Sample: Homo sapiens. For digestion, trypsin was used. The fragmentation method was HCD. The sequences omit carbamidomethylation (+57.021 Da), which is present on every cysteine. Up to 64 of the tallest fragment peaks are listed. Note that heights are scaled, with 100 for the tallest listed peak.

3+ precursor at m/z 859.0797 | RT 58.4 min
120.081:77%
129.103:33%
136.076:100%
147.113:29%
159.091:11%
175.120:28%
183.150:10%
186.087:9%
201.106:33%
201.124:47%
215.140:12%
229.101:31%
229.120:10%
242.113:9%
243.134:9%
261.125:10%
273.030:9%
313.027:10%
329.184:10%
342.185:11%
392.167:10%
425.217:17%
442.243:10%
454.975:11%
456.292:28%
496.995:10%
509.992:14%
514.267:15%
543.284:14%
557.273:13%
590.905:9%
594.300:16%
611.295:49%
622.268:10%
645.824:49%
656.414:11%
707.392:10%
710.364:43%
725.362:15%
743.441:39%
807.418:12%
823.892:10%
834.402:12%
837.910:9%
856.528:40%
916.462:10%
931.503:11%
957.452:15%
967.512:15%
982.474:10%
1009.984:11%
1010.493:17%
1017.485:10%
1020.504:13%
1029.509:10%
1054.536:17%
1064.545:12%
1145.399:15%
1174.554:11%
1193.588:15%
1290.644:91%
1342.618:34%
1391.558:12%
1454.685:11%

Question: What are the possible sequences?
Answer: PMLSQPAYSFYPEDEILHFYK
Reliability: 99%
Lower-ranked matches: none in contention

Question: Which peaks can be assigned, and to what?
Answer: 136.076 = imm Y | 1290.644 = y10 | 120.081 = imm F | 645.824 = y10 2+ | 201.124 = int. LS | 201.106 = a2 | 129.103 = y1-H2O | 229.101 = b2 | 147.113 = y1 | 1010.493 = y16 2+ M+1 | 594.300 = y4 | 1193.588 = y9 | 725.362 = b7 | 957.452 = b9-H2O | 557.273 = b5 | 1064.545 = y8 | 215.140 = int. EI-CO | 1009.984 = y16 2+ | 931.503 = y7-H2O | 342.185 = b3 | 707.392 = y5 | 329.184 = int. LSQ | 261.125 = int. YP | 243.134 = int. EI

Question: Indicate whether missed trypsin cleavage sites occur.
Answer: The peptide contains none.